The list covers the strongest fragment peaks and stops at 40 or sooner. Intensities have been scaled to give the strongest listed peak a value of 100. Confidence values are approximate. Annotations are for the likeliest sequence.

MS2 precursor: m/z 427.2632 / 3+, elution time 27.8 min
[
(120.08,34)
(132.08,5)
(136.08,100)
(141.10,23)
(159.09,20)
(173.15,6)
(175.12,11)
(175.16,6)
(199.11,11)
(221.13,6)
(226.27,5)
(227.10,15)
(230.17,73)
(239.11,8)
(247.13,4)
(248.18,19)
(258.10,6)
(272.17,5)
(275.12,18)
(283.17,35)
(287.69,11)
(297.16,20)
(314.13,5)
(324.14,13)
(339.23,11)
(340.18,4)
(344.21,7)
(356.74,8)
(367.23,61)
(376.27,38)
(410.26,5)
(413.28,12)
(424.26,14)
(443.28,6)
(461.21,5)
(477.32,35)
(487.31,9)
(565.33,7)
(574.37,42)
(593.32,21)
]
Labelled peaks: 376.27 = y_1 | 477.32 = y_2 | 574.37 = y_3 | 287.69 = y_3²⁺ | 367.23 = b_1 | 593.32 = b_3 | 297.16 = b_3²⁺ | 339.23 = a_1 | 565.33 = a_3 | 230.17 = cleaved tag
Interpretation: (tmt)-HPELPTK(tmt) 0.99
Modified residues: a TMT 6/10/11-plex tag on the N-terminus and a TMT 6/10/11-plex tag on K7
Elemental formula: C53[13C]8H100N12[15N]2O15
Error: -1.9 ppm
Explained intensity: 43%
Cleavages seen: 5 of 6
From protein: NEDD4-binding protein 2 (N4BP2, Q86UW6)
Organism: Homo sapiens
Neutral mass: 1278.768 Da
Residues whose order the peaks leave open: P2-E3

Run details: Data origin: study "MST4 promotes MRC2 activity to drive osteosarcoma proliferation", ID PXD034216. The sample was taken from Homo sapiens. The sample: strain: SaOS-2; material: osteosarcoma cells; tmt mix: MST4 overexpression and empty vector control, three replicates each. Enzyme: trypsin. Instrument used: Orbitrap Fusion. Fragmentation used: HCD.